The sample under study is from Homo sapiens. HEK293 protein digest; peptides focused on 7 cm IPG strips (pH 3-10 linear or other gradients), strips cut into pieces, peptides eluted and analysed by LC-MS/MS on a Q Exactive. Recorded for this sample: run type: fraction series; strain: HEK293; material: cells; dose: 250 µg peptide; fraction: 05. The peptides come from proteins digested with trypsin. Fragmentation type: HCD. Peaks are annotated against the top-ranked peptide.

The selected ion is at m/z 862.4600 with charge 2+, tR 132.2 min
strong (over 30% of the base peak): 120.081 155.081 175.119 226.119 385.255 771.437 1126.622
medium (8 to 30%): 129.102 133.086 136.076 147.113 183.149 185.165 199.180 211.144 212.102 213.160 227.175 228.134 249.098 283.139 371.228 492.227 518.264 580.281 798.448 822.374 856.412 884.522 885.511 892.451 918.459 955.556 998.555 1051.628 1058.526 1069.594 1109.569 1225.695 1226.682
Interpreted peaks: y1 +R 175.119, y3 +PL 385.255, y7 771.437, y8 +L 884.522, y9 +A 955.556, y10 +N 1069.594, y11 +G 1126.622, y12 +V 1225.695, b10-NH3 822.374, internal GPQ 283.139, internal LGSL 371.228
Call: GASGPQVGNALGSLEPLR picked at isotope +1 (confidence 90%)
Modifications: none
Elemental formula: C73H123N23O25
Calculated monoisotopic mass: 1721.9060 Da
Source protein: Actin-related protein 5 (ACTR5, Q9H9F9)
Protein positions: 74-91
Taxon: Homo sapiens
Stretches of unproven order: G1-Q6, G12-E15, P16-L17